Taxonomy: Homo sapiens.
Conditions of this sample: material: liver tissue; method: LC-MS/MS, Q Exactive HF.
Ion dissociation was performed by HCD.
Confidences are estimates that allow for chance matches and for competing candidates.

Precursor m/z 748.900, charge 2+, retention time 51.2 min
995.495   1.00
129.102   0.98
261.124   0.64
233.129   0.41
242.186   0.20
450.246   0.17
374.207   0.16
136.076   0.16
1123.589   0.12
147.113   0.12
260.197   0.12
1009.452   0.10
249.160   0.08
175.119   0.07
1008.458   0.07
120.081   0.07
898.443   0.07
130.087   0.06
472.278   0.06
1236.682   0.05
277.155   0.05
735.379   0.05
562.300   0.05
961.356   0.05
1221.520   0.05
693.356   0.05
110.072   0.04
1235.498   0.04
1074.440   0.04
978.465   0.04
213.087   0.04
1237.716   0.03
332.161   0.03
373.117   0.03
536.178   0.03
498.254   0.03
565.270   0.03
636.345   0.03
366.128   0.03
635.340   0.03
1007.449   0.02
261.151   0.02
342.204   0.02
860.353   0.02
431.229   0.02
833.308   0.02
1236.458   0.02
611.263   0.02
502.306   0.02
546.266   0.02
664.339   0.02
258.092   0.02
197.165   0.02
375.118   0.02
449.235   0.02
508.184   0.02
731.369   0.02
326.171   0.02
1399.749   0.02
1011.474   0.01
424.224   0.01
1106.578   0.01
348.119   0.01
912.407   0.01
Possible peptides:
1. PYLKPYAVDFQR - very high
Modifications: none
Molecular formula: C72H105N17O18
Calculated monoisotopic mass: 1495.7823 Da
Intensity explained: 60%
Organism: Homo sapiens
Observed mass: 1495.785 Da
Order not fixed by the main ion series: F10-Q11
Peaks accounted for:
175.119  y1+
450.246  y3+
565.270  y4+
664.339  y5+
735.379  y6+
898.443  y7+
995.495  y8+
498.254  y8++
1123.589  y9+
562.300  y9++
1236.682  y10+
1399.749  y11+
261.124  b2+
374.207  b3+
502.306  b4+
978.465  y8-NH3+
233.129  a2+
242.186  int. LK
249.160  int. YL-CO
277.155  int. YL
332.161  int. PYA
431.229  int. PYAV
120.081  imm F
136.076  imm Y